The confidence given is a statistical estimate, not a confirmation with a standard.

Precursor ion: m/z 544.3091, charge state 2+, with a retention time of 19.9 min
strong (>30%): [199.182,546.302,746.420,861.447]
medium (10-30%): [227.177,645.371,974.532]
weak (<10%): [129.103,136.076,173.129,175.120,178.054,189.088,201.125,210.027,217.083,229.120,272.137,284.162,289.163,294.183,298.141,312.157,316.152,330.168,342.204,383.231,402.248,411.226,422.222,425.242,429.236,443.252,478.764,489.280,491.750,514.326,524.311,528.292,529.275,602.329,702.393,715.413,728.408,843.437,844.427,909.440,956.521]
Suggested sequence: ILDTVGSINR
Confidence: 99%
Theoretical neutral mass: 1086.6033 Da; Backbone bonds with an ion: 9 of 9; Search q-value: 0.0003; Observed mass: 1086.604 Da; Residues the ladder does not order: none
Peak labels:
173.129,int. TV-CO
175.120,y1
189.088,int. DT-CO
199.182,a2
201.125,int. TV
217.083,int. DT
227.177,b2
229.120,int. LD
272.137,y2-NH3
289.163,y2
298.141,int. DTV-H2O
312.157,int. LDT-H2O
316.152,int. DTV
330.168,int. LDT
342.204,b3
402.248,y3
422.222,y8-H2O++
425.242,b4-H2O
429.236,int. LDTV
443.252,b4
478.764,y9-H2O++
489.280,y4
524.311,b5-H2O
528.292,y5-H2O
529.275,y5-NH3
546.302,y5
645.371,y6
728.408,y7-H2O
746.420,y7
843.437,y8-H2O
844.427,y8-NH3
861.447,y8
956.521,y9-H2O
974.532,y9

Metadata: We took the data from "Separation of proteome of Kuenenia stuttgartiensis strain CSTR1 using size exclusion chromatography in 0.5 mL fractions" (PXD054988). The sample derives from Candidatus Kuenenia stuttgartensis. Cell extract of the anammox bacterium Kuenenia stuttgartiensis strain CSTR1 was separated by size exclusion chromatography into 0.5 mL fractions. Each fraction and the crude extract were analysed by shotgun proteomics to map protein elution profiles. Experimental condition: run type: fraction series; strain: CSTR1; material: cell extract; extract: size exclusion fraction F18 (0.5 mL); fraction: F18. The proteins underwent trypsin digestion. Acquisition details: instrument Orbitrap Fusion, fragmentation HCD.